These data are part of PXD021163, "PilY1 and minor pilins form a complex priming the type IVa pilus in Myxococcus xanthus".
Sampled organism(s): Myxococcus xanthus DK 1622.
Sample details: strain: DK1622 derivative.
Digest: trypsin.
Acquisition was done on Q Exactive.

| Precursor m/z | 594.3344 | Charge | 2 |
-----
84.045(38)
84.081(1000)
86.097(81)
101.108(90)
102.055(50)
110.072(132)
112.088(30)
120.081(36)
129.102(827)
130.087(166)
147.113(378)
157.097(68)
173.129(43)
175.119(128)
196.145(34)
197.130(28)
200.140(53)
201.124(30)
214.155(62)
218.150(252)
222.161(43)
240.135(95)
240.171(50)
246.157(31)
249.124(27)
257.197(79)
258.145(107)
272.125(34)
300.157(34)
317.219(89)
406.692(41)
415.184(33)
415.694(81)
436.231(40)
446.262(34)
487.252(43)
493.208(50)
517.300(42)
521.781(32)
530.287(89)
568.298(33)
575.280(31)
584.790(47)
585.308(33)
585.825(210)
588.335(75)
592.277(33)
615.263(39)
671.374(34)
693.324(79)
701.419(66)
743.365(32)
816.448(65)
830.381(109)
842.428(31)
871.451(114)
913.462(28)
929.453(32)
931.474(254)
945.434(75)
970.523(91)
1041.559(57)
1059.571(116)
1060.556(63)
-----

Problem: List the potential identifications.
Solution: KKDDLAAEVAK, probability 0.99

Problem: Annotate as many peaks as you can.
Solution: 147.113 -> y1 | 218.150 -> y2 | 317.219 -> y3 | 446.262 -> y4 | 517.300 -> y5 | 588.335 -> y6 | 701.419 -> y7 | 816.448 -> y8 | 931.474 -> y9 | 1059.571 -> y10 | 530.287 -> y10 2+ | 257.197 -> b2 | 487.252 -> b4 | 671.374 -> b6 | 871.451 -> b8 | 436.231 -> b8 2+ | 970.523 -> b9 | 1041.559 -> b10 | 129.102 -> y1-H2O | 130.087 -> y1-NH3 | 200.140 -> y2-H2O | 201.124 -> y2-NH3 | 913.462 -> y9-H2O | 240.171 -> b2-NH3 | 101.108 -> a1 | 585.825 -> prec-NH3 2+ | 272.125 -> int AAE | 300.157 -> int DLA | 415.184 -> int DDLA | 84.045 -> E-H2O immonium | 84.081 -> K-NH3 immonium | 86.097 -> L/I immonium | 102.055 -> E immonium

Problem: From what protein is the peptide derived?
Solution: Elongation factor Ts (tsf, Q1D1I0), residues 202 to 212.

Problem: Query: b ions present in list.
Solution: b2, b4, b6, b8, b9 and b10.

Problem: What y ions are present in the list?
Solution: y1, y2, y3, y4, y5, y6, y7, y8, y9 and y10.

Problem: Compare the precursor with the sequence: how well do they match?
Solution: Compared with the calculated m/z (594.3352), the error amounts to -1.3 ppm.